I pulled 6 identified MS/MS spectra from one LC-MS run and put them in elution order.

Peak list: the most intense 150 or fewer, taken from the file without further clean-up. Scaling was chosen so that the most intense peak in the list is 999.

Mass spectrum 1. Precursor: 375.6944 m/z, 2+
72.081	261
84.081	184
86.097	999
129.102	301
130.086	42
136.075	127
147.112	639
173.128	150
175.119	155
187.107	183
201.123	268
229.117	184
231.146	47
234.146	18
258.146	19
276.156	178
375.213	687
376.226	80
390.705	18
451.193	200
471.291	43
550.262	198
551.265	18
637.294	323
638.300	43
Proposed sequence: LSVGC(+57.02)SK
How sure: confident
Fragment ions: 72.081 immonium V | 84.081 immonium K-NH3 | 86.097 immonium L/I | 129.102 y_1-H2O | 130.086 y_1-NH3 | 147.112 y_1 | 173.128 a_2 | 187.107 int. SV | 201.123 b_2 | 234.146 y_2 | 451.193 y_4 | 550.262 y_5 | 551.265 y_5+i | 637.294 y_6 | 638.300 y_6+i

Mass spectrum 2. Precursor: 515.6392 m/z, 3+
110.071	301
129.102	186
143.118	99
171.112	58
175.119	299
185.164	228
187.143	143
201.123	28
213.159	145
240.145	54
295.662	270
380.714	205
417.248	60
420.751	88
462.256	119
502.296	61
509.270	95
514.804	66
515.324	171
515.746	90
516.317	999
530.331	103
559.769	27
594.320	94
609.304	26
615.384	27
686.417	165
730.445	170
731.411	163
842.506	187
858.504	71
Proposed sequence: ARPHQLGVALEVVR
How sure: confident
Fragment ions: 110.071 immonium H | 143.118 int. LG-CO | 171.112 int. LG | 175.119 y_1 | 295.662 b_5^2 | 380.714 b_7^2 | 462.256 b_4 | 502.296 y_4 | 615.384 y_5 | 686.417 y_6 | 842.506 y_8

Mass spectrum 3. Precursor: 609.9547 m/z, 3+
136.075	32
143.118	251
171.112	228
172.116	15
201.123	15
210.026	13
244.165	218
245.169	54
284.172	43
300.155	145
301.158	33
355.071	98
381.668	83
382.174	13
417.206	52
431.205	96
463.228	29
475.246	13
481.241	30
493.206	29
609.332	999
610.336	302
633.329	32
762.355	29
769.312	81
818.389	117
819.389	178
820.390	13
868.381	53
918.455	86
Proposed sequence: LAMHGHDVVVFEAC(+57.02)DK
How sure: probable
Fragment ions: 381.668 b_7^2 | 382.174 b_7^2+i | 431.205 b_8^2 | 493.206 y_4 | 769.312 y_6 | 868.381 y_7

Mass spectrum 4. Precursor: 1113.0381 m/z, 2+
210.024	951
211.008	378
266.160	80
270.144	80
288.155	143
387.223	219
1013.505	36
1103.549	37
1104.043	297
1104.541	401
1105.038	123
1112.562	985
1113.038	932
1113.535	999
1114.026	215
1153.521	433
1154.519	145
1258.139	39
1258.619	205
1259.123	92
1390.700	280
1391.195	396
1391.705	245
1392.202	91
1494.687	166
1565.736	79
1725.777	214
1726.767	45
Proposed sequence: SSIVIC(+57.02)AGGGGIPTMYDENRK
How sure: probable
Fragment ions: 270.144 b_3-H2O | 288.155 b_3 | 387.223 b_4 | 1104.043 precursor-H2O^2 | 1104.541 precursor-H2O^2+i | 1105.038 precursor-H2O^2+2i | 1113.038 precursor^2 | 1113.535 precursor^2+i | 1153.521 y_9 | 1154.519 y_9+i | 1494.687 y_14 | 1565.736 y_15 | 1725.777 y_16 | 1726.767 y_16+i

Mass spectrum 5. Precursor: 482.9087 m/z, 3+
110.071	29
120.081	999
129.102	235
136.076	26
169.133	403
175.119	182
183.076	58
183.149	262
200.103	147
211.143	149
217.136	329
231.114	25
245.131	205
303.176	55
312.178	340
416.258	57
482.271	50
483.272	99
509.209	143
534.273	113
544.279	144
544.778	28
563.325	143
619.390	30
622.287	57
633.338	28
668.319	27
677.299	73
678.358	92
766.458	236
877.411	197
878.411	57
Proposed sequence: EHGNALFDFIQR
How sure: confident
Fragment ions: 110.071 immonium H | 120.081 immonium F | 175.119 y_1 | 303.176 y_2 | 416.258 y_3 | 509.209 b_5 | 563.325 y_4 | 622.287 b_6 | 678.358 y_5

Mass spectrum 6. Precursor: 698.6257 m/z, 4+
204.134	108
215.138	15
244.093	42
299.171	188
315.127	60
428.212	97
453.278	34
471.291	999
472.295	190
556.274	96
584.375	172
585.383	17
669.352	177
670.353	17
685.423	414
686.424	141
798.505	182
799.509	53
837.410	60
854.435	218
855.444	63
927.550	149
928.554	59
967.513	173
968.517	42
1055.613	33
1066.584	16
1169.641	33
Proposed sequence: NALEQLGQIVADQLENGAEITLPGIGK
How sure: confident
Fragment ions: 204.134 y_2 | 215.138 int. IT | 244.093 int. DQ | 299.171 b_3 | 315.127 int. ADQ | 428.212 b_4 | 471.291 y_5 | 472.295 y_5+i | 556.274 b_5 | 584.375 y_6 | 585.383 y_6+i | 669.352 b_6 | 670.353 b_6+i | 685.423 y_7 | 686.424 y_7+i | 798.505 y_8 | 799.509 y_8+i | 837.410 b_8-NH3 | 854.435 b_8 | 855.444 b_8+i | 927.550 y_9 | 928.554 y_9+i | 967.513 b_9 | 968.517 b_9+i | 1055.613 y_11 | 1066.584 b_10 | 1169.641 y_12

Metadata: Sampled organism(s): Pseudomonas putida KT2440. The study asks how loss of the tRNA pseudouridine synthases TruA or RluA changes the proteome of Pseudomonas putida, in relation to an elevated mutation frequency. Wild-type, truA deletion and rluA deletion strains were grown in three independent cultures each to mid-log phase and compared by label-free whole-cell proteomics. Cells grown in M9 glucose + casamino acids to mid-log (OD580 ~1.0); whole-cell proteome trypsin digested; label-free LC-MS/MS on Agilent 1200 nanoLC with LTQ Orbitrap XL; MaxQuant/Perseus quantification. The sample: strain: PaW85 (KT2440 isogenic); material: whole cells; genotype: truA deletion; medium: M9 glucose + casamino acids; time: mid-log phase. Proteolytic enzyme: trypsin. For these measurements the instrument was LTQ Orbitrap XL.